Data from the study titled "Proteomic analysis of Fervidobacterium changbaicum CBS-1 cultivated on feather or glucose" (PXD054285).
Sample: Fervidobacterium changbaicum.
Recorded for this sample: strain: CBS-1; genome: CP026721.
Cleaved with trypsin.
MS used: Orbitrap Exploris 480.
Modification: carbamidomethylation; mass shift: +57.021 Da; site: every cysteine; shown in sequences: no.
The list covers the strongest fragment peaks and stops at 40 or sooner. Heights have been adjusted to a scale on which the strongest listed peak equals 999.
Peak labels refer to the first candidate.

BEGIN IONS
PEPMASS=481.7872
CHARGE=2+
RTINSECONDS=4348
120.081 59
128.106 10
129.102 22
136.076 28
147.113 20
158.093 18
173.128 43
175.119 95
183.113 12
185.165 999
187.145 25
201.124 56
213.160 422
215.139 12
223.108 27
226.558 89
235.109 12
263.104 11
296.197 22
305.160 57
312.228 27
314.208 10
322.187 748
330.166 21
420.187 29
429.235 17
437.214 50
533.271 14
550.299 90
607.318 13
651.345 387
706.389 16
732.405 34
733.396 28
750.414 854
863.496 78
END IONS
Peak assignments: 175.119: y1 +R, 322.187: y2 +F, 437.214: y3 +D, 550.299: y4 +L, 651.345: y5 +T, 750.414: y6 +V, 863.496: y7 +I, 213.160: b2 +VI, 312.228: b3 +V, 158.093: y1-NH3, 305.160: y2-NH3, 420.187: y3-NH3, 533.271: y4-NH3, 732.405: y6-H2O, 185.165: a2, 173.128: int VT-CO, 183.113: int VT-H2O, 187.145: int TL-CO, 201.124: int VT, 215.139: int TL, 235.109: int DF-CO, 263.104: int DF, 296.197: int IVT-H2O, 314.208: int IVT, 330.166: int TLD, 429.235: int VTLD, 120.081: immonium F
First choice: VIVTLDFR
Confidence: high, 99%
Monoisotopic mass: 961.5597 Da; Mass error: +0.2 ppm; Backbone bonds with an ion: 7 of 7; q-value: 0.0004; Protein's organism: Fervidobacterium changbaicum; Neutral mass: 961.560 Da; Residues whose order the peaks leave open: none